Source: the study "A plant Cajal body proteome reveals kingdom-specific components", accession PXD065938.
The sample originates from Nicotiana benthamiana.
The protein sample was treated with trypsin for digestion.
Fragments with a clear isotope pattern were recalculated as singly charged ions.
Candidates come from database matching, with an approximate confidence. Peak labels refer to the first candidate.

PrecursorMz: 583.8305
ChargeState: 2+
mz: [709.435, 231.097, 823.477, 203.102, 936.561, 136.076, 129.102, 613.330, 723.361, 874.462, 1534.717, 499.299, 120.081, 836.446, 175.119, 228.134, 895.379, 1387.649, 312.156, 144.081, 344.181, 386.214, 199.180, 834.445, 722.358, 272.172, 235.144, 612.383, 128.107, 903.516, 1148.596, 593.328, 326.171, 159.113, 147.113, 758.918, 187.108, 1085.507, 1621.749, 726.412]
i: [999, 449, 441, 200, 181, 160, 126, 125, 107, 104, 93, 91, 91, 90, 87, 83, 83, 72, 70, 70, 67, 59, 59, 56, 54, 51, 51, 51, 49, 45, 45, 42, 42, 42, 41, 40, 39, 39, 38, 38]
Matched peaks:
m/z 175.119: y1
m/z 203.102: a2
m/z 228.134: int(IN)
m/z 231.097: b2
m/z 272.172: y2
m/z 326.171: b3-H2O
m/z 344.181: b3
m/z 386.214: y3
m/z 499.299: y4
m/z 612.383: y5
m/z 709.435: y6
m/z 823.477: y7
m/z 936.561: y8
Candidates: {"TEINPILNPR": "99%"}
Molecular formula: C51H87N15O16; Calculated mass: 1165.6455 Da; Intensity explained: 60%; Neutral mass: 1165.646 Da